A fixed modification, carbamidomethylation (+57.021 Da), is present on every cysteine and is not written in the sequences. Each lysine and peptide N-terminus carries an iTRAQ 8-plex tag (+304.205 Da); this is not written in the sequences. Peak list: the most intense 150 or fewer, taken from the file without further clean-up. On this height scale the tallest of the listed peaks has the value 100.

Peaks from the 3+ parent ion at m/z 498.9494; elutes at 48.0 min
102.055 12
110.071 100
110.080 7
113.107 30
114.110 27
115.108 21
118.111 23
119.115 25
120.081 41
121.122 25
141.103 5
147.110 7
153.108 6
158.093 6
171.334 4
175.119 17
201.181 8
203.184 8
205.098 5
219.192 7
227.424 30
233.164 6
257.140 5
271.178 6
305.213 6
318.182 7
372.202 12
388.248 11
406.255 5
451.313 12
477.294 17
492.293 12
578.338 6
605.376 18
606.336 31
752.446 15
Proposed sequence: TAEHFLGFLR
Probability: 99%
Could also be: none in contention
Molecular formula: C63[13C]7H107N18[15N]O17
Matched intensity: 73%
Backbone bonds with an ion: 7 of 9
Stretches of unproven order: G7-L9
Peak annotations:
- 102.055: imm(E)
- 110.071: imm(H)
- 113.107: reporter ion
- 114.110: reporter ion
- 115.108: reporter ion
- 118.111: reporter ion
- 119.115: reporter ion
- 121.122: reporter ion
- 158.093: y1-NH3
- 175.119: y1
- 205.098: internal GF
- 271.178: y2-NH3
- 305.213: intact tag
- 318.182: internal FLG
- 372.202: b4^2+
- 406.255: b1
- 477.294: b2
- 492.293: y4
- 578.338: a3
- 605.376: y5
- 606.336: b3
- 752.446: y6

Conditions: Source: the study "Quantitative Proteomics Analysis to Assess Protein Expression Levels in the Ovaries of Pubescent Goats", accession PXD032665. Sample organism: Capra hircus. Conditions of this sample: strain: Anhui white goat; material: ovary; itraq mix: prepubertal and pubertal ovaries. The sample was digested using trypsin. Tandem mass spectra were obtained on Q Exactive HF.